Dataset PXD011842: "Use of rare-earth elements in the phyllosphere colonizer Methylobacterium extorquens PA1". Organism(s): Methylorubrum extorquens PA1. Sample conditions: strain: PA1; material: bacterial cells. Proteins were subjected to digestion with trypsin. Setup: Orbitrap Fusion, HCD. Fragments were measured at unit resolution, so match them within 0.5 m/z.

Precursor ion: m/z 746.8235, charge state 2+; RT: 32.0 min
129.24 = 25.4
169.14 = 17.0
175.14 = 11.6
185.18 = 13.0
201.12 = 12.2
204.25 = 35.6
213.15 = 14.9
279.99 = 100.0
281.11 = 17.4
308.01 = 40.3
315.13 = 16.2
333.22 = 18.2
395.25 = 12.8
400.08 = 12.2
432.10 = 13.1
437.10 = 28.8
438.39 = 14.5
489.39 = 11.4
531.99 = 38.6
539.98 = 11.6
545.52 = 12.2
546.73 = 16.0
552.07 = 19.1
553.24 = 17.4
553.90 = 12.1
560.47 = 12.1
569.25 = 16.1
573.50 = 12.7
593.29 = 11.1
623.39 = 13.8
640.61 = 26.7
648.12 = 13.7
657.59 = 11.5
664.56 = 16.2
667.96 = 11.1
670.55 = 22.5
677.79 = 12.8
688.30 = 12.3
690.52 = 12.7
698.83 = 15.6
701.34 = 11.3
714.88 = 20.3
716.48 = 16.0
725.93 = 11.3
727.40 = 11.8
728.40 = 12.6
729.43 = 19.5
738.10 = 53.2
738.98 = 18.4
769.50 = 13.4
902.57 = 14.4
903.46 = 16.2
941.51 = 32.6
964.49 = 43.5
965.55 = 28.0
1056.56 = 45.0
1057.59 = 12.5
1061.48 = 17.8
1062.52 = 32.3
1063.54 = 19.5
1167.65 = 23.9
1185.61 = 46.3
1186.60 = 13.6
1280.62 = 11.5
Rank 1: C[Carbamidomethyl]FEDGDVTHVEGK
Posterior probability: 0.99
Molecular formula: C62H93N17O24S
Calculated monoisotopic mass: 1491.6300 Da
Precursor error: +1.6 ppm
Share of listed intensity explained: 41%
Cleavages seen: 9 of 12
Protein match: Ribosome-binding ATPase YchF (engD, A0A2N9ARN8)
Location: 107-119
Fragment matches: 129.24 y1-H2O; 204.25 y2; 279.99 a2; 308.01 b2; 333.22 y3; 437.10 b3; 569.25 y5; 593.29 y11++; 670.55 y6; 738.10 p-H2O++; 769.50 y7; 941.51 y9; 1056.56 y10; 1057.59 y10 isotope; 1061.48 b9; 1185.61 y11; 1186.60 y11 isotope